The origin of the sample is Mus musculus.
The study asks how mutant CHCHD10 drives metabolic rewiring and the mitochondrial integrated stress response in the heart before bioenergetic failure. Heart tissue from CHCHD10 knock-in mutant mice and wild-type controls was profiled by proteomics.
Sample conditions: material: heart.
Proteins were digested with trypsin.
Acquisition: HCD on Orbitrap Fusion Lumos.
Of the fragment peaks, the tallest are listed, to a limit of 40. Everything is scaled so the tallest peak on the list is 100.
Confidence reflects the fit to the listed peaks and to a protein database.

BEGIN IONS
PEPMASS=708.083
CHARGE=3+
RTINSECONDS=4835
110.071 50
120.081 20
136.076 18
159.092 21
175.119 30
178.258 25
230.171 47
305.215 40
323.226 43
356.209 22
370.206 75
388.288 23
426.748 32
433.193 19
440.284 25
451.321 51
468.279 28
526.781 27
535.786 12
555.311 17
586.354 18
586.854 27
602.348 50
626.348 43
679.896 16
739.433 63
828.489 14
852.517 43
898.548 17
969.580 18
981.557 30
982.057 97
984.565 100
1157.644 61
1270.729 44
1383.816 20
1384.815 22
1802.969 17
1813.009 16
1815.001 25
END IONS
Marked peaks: 136.076 is imm Y, 175.119 is y1, 305.215 is cleaved tag, 440.284 is a1, 468.279 is b1, 555.311 is b2, 626.348 is b3, 739.433 is b4, 852.517 is b5, 898.548 is y5, 969.580 is y6, 1157.644 is y8, 1270.729 is y9, 1383.816 is y10, 1384.815 is y10 isotope
Call: [TMTpro]-YSALIIGMAYGAK[TMTpro]R
Match confidence: 99%
Chemical formula: C85[13C]14H162N20[15N]4O24S; Backbone bonds with an ion: 9 of 13; From protein: ATP synthase F(0) complex subunit e, mitochondrial (Atp5me, Q06185); Observed mass: 2121.227 Da